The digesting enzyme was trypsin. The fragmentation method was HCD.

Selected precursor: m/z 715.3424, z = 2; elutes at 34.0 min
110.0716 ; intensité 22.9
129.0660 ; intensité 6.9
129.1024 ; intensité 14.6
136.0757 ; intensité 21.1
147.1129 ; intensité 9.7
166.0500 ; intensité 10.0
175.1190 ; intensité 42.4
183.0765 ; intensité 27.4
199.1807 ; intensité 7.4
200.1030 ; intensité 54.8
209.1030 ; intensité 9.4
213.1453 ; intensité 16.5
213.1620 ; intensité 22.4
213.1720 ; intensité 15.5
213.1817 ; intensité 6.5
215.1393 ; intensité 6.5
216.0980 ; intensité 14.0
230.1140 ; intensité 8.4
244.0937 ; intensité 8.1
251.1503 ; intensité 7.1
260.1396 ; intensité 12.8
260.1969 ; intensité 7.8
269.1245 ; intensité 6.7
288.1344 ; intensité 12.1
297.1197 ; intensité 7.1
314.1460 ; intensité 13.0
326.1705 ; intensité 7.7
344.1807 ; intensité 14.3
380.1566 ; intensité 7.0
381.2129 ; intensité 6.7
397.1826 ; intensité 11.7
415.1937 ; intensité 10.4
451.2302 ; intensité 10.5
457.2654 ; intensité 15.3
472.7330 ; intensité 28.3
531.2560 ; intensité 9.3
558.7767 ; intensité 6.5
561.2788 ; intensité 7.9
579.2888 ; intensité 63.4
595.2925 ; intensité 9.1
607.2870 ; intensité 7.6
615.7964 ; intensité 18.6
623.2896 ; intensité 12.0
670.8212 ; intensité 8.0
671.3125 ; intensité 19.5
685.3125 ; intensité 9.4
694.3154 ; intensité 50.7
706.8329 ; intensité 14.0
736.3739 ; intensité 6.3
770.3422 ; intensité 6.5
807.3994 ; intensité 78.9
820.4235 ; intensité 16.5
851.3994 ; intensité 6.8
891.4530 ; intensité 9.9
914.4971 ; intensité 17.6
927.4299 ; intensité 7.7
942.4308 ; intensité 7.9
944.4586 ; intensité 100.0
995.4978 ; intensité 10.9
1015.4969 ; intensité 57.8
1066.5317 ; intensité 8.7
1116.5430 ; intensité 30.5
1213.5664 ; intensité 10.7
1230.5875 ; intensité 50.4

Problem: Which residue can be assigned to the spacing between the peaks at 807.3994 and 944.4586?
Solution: With a residue mass of 137.0589, histidine (H) matches the gap of 137.0592.

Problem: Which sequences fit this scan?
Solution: AQNTAHLDQFER
Match confidence: 0.99

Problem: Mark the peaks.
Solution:
110.0716 → imm. H
175.1190 → y1
183.0765 → b2-NH3
200.1030 → b2
209.1030 → int AH
216.0980 → int NT
244.0937 → int DQ
251.1503 → int HL
297.1197 → b3-NH3
314.1460 → b3
397.1826 → b4-H2O
415.1937 → b4
451.2302 → y3
472.7330 → y7++
558.7767 → y9++
561.2788 → y4-H2O
579.2888 → y4
595.2925 → a6
607.2870 → y10-NH3++
615.7964 → y10++
623.2896 → b6
670.8212 → y11-H2O++
671.3125 → y11-NH3++
694.3154 → y5
706.8329 → precursor-NH3++
736.3739 → b7
807.3994 → y6
851.3994 → b8
927.4299 → y7-NH3
944.4586 → y7
1015.4969 → y8
1116.5430 → y9
1213.5664 → y10-NH3
1230.5875 → y10

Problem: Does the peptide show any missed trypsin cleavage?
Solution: No missed cleavages.

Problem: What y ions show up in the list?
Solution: y1, y3, y4, y5, y6, y7, y8, y9 and y10.

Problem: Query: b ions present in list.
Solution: b2, b3, b4, b6, b7 and b8.

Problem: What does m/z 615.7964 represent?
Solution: The signal at m/z 615.7964 corresponds to y10++, namely the last 10 residues (NTAHLDQFER), charge 2+.